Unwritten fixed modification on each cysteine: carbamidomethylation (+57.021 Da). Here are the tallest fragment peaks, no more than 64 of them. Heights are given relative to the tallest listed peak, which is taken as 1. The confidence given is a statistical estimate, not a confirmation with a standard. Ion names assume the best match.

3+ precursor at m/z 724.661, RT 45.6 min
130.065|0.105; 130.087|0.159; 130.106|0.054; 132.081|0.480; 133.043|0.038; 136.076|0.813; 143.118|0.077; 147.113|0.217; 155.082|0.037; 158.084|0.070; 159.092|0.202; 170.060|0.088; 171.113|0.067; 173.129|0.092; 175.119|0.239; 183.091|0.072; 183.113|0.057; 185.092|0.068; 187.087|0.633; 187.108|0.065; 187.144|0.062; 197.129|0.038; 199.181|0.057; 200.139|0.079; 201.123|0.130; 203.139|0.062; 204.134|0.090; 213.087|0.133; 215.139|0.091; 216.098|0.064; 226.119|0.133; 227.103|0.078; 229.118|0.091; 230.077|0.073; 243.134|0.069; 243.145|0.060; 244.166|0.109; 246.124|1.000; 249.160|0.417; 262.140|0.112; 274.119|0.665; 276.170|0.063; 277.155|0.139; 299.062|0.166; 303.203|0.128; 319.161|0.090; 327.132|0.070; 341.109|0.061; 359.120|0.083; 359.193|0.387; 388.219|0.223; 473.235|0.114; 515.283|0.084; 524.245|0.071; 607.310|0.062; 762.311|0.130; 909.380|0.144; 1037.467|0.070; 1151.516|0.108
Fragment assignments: 130.087 [y1-NH3], 133.043 [Imm-C(cam)], 136.076 [Imm-Y], 147.113 [y1], 159.092 [Imm-W], 185.092 [internal PD-CO], 213.087 [internal PD], 215.139 [internal IE-CO], 230.077 [internal DN], 243.134 [internal IE], 243.145 [internal NK], 246.124 [a2], 249.160 [internal YI-CO], 262.140 [y2], 274.119 [b2], 276.170 [internal KF], 277.155 [internal YI], 327.132 [internal NPD], 341.109 [internal EDN-H2O], 359.120 [internal EDN], 359.193 [y3], 473.235 [y4], 762.311 [y6], 909.380 [y7], 1037.467 [y8], 1151.516 [y9]
First choice: SWYIEDNINKFCENPDK - 99%
Mods: only the fixed ones
Elemental formula: C96H138N24O32S
Calculated mass: 2170.9630 Da
Cleavages seen: 9 of 16
Source protein: Coagulation factor V (F5, F7DZ01)
Species: Equus caballus
Residues the ladder does not order: S1-W2, Y3-I8, C12-E13

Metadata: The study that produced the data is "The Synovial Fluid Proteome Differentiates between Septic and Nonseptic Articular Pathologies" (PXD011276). The sample comes from Equus caballus. Sample details: material: synovial fluid; health: osteoarthritis; extract: ProteoMiner low-abundance protein enrichment, on-bead tryptic digest. The protease used was trypsin. Note that the instrument was Q Exactive.